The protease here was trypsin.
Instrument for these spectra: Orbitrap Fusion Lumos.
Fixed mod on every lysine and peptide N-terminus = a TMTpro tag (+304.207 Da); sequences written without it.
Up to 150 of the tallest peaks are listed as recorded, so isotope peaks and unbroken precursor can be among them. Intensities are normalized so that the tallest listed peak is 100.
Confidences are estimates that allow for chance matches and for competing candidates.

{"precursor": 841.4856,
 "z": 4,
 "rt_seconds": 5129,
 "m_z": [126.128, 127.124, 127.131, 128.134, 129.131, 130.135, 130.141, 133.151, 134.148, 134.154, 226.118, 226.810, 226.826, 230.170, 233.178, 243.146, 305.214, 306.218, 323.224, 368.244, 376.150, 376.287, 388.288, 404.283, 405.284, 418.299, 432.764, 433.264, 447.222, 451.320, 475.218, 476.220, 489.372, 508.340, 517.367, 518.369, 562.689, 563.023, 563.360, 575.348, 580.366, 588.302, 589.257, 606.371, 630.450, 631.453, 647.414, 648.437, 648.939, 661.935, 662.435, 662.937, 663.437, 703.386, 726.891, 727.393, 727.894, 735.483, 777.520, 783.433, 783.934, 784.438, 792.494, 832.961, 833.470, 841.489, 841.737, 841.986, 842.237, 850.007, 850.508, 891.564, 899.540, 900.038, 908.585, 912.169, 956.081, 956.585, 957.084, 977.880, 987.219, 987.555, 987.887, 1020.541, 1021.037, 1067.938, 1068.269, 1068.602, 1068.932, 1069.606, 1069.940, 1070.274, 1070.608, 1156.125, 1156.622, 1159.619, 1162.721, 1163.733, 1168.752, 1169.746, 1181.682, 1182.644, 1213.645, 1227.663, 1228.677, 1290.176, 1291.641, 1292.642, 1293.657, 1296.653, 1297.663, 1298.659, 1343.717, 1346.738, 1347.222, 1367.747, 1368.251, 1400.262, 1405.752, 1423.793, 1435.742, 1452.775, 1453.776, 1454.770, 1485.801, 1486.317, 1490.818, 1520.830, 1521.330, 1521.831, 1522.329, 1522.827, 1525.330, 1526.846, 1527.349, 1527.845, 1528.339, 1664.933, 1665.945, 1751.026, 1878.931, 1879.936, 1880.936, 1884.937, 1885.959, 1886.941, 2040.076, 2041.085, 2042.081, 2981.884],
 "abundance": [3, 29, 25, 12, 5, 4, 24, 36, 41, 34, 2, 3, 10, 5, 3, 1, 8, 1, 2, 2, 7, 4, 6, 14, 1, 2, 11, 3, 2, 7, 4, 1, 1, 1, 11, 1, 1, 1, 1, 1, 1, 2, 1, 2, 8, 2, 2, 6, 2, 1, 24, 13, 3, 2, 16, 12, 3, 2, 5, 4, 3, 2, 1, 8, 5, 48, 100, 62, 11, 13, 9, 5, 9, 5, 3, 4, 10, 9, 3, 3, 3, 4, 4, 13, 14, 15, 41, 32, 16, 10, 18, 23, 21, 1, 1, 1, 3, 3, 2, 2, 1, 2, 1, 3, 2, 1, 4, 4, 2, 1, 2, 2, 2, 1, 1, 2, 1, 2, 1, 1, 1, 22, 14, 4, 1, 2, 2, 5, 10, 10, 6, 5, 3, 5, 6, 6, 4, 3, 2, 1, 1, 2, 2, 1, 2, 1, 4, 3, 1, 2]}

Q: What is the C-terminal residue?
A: Lysine (K).

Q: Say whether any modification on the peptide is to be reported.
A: No, none to report.

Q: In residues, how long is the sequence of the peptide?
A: It has 21 residues.

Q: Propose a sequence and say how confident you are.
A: VILFNKPYDVLPQFTDEAGRK (very strong, 99%)

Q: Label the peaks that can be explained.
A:
| m/z | ion |
|---|---|
| 126.128 | reporter |
| 127.124 | reporter |
| 127.131 | reporter |
| 128.134 | reporter |
| 129.131 | reporter |
| 130.135 | reporter |
| 130.141 | reporter |
| 133.151 | reporter |
| 134.148 | reporter |
| 134.154 | reporter |
| 226.118 | int(PQ) |
| 305.214 | tag ion |
| 306.218 | tag ion iso1 |
| 368.244 | y4 2+ |
| 376.150 | int(PYD) |
| 376.287 | a1 |
| 404.283 | b1 |
| 405.284 | b1 iso1 |
| 432.764 | y5 2+ |
| 433.264 | y5 2+ iso1 |
| 451.320 | y1 |
| 475.218 | int(PYDV) |
| 476.220 | int(PYDV) iso1 |
| 489.372 | a2 |
| 517.367 | b2 |
| 518.369 | b2 iso1 |
| 588.302 | int(PYDVL) |
| 589.257 | int(PQFTD) |
| 630.450 | b3 |
| 631.453 | b3 iso1 |
| 647.414 | y3-NH3 |
| 662.435 | b6 2+ |
| 662.937 | b6 2+ iso1 |
| 663.437 | b6 2+ iso2 |
| 726.891 | y10 2+ |
| 727.393 | y10 2+ iso1 |
| 727.894 | y10 2+ iso2 |
| 735.483 | y4 |
| 777.520 | b4 |
| 783.433 | y11 2+ |
| 783.934 | y11 2+ iso1 |
| 784.438 | y11 2+ iso2 |
| 792.494 | b8 2+ |
| 832.961 | y12 2+ |
| 833.470 | y12 2+ iso1 |
| 841.489 | parent 4+ |
| 841.737 | parent 4+ iso1 |
| 841.986 | parent 4+ iso2 |
| 842.237 | parent 4+ iso3 |
| 850.007 | b9 2+ |
| 850.508 | b9 2+ iso1 |
| 891.564 | b5 |
| 899.540 | b10 2+ |
| 900.038 | b10 2+ iso1 |
| 956.081 | b11 2+ |
| 956.585 | b11 2+ iso1 |
| 957.084 | b11 2+ iso2 |
| 987.219 | y20 3+ |
| 987.555 | y20 3+ iso1 |
| 987.887 | y20 3+ iso2 |
| 1020.541 | y15 2+ |
| 1021.037 | y15 2+ iso1 |
| 1227.663 | y8 |
| 1228.677 | y8 iso1 |
| 1423.793 | y19 2+ |
| 1435.742 | y10-NH3 |
| 1452.775 | y10 |
| 1453.776 | y10 iso1 |
| 1454.770 | y10 iso2 |
| 1664.933 | y12 |
| 1665.945 | y12 iso1 |
| 2040.076 | y15 |
| 2041.085 | y15 iso1 |
| 2042.081 | y15 iso2 |

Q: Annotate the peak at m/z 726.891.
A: The peak at m/z 726.891 is the ion y10 2+, which here means the last 10 residues (PQFTDEAGRK), charge 2+.

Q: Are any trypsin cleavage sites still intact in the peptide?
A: 1, located after R20.